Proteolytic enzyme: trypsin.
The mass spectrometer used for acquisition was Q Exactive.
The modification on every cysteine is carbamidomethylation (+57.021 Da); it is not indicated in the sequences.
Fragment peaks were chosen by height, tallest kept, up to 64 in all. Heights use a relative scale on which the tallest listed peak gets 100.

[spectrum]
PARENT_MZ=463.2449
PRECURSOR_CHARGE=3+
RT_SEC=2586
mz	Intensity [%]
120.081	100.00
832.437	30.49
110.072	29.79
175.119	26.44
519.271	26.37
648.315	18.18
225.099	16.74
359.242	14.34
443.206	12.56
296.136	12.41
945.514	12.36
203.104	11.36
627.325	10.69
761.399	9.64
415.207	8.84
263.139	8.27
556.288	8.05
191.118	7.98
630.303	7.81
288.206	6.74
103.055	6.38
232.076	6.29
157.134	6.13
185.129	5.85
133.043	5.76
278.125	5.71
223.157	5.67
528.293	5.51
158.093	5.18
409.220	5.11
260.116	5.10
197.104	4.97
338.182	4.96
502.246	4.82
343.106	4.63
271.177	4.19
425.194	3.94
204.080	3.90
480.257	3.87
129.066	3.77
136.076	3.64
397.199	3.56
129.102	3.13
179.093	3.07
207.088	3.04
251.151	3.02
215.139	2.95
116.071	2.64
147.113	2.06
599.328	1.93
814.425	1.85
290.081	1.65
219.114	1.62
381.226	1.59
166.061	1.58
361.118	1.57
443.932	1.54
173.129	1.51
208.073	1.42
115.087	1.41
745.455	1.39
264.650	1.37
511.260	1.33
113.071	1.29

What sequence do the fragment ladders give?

The 3+ precursor at m/z 463.2449 corresponds to a neutral mass of 1386.713 Da.

The y series is read from the C-terminus and starts from water plus a proton (19.018):
y1 175.119: +156.101 = R
y2 288.206: +113.087 = L/I
y3 359.242: +71.036 = A
y4 519.271: +160.029 = C(+57.02)
y5 648.315: +129.044 = E
y6 761.399: +113.084 = L/I
y7 832.437: +71.038 = A
y8 945.514: +113.077 = L/I
Delta (MH+ - last y): 442.21 = an open gap

We read the b series from the N-terminus, starting from a proton (1.007):
b2 219.114: +218.107 = a gap that fits A + F (order open)
b4 443.206: +224.092 = a gap that fits H + S (order open)
b5 556.288: +113.082 = L/I
b6 627.325: +71.037 = A

The steps fix [gap 218.107][gap 224.092]LALECALR, where a mass stands for residues that they leave open. I and L are not distinguished.

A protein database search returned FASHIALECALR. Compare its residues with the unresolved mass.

Gap 218.107 -> FA (218.106)
Gap 224.092 -> SH (224.091)
Total: 1386.708 Da calculated, 1386.713 Da from the precursor.

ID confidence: 99%
Matched peaks:
120.08,immonium F
832.44,y7
110.07,immonium H
175.12,y1
519.27,y4
648.32,y5
225.10,internal SH
359.24,y3
443.21,b4
296.14,internal ASH
945.51,y8
627.33,b6
761.40,y6
415.21,a4
556.29,b5
191.12,a2
630.30,y5-H2O
288.21,y2
232.08,internal CA
157.13,internal IA-CO
185.13,internal IA
133.04,immonium C(cam)
278.13,internal ASH-H2O
223.16,internal HI-CO
528.29,a5
158.09,y1-NH3
409.22,internal ASHI
197.10,internal SH-CO
338.18,internal SHI
502.25,y4-NH3
343.11,internal ECA-H2O
271.18,y2-NH3
425.19,b4-H2O
204.08,internal CA-CO
207.09,internal SH-H2O
251.15,internal HI
599.33,a6
814.43,y7-H2O
290.08,internal EC
219.11,b2
361.12,internal ECA